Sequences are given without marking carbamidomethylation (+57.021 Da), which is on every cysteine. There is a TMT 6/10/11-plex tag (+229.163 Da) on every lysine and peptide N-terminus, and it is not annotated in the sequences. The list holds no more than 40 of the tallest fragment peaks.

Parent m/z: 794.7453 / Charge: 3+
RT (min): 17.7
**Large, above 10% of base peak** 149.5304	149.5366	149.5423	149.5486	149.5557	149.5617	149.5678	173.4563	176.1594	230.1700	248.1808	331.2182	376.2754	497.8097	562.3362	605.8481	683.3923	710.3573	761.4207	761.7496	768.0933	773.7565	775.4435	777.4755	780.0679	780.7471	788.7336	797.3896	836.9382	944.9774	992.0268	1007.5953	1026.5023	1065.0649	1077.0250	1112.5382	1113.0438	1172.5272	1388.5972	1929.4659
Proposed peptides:
1. TYSESPYDTDCTKK	99%
PTMs: only the fixed ones; Molecular formula: C95[13C]12H167N20[15N]3O35S; Calculated mass: 2381.2029 Da; Mass error: +4.7 ppm; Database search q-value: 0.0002; Taxon: Homo sapiens; Order taken from the database: S3-E4, P6-D8, T9-D10, C11-K13
Fragment ions: 376.28 -> y1, 497.81 -> y4^2, 605.85 -> y6^2, 836.94 -> y10^2, 944.98 -> y12^2, 1026.50 -> y13^2, 331.22 -> b1, 710.36 -> b4, 797.39 -> b5, 1172.53 -> b8, 1388.60 -> b10, 788.73 -> p-H2O^3, 230.17 -> whole tag

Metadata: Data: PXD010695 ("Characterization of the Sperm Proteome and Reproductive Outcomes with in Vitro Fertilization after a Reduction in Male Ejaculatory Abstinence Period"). The analysed material came from Homo sapiens. Conditions of this sample: material: sperm from semen; clinical group: normal. The digestion used trypsin. The peptide ions were fragmented by HCD; the mass spectrometer was Orbitrap Fusion.